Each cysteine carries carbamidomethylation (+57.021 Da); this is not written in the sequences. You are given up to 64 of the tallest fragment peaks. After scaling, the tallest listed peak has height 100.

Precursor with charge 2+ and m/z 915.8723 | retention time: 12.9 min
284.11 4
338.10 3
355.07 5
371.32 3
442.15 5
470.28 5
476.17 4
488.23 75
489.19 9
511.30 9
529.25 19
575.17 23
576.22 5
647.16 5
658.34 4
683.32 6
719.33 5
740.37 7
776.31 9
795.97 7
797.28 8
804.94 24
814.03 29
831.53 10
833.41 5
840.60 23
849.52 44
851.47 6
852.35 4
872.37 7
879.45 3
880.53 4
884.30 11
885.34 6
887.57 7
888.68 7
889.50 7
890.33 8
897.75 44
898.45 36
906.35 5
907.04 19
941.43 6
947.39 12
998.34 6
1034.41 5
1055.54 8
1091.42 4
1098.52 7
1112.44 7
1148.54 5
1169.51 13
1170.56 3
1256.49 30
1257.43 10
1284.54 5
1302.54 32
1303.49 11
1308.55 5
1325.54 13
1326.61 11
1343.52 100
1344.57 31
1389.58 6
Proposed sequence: QPESSPGGGSGGGGGSSPGEAD
Reliability: 0.98
PTMs: none | Elemental formula: C70H107N23O35 | Theoretical neutral mass: 1829.7300 Da | Matched intensity: 66% | Cleavages seen: 14 of 21 | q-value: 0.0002 | Observed mass: 1829.730 Da | Cleavage: one end was not made by the enzyme
Identified fragments: 488.23 = y5, 575.17 = y6, 719.33 = y8, 776.31 = y9, 833.41 = y10, 890.33 = y11, 947.39 = y12, 1034.41 = y13, 1091.42 = y14, 1148.54 = y15, 1302.54 = y17, 1389.58 = y18, 355.07 = b3, 442.15 = b4, 529.25 = b5, 683.32 = b7, 740.37 = b8, 797.28 = b9, 884.30 = b10, 941.43 = b11, 998.34 = b12, 1055.54 = b13, 1112.44 = b14, 1169.51 = b15, 1256.49 = b16, 1343.52 = b17, 470.28 = y5-H2O, 872.37 = y11-H2O, 1284.54 = y17-H2O, 338.10 = b3-NH3, 511.30 = b5-H2O, 1325.54 = b17-H2O, 907.04 = precursor-H2O++, 489.19 = y5 M+1, 576.22 = y6 M+1, 885.34 = b10 M+1, 1170.56 = b15 M+1, 1257.43 = b16 M+1, 1303.49 = y17 M+1, 1326.61 = b17-H2O M+1, 1344.57 = b17 M+1

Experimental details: The instrument was Orbitrap Fusion ETD, and the fragmentation method was CID. MS2 resolution: low (0.5 m/z tolerance). Source: synthetic peptides.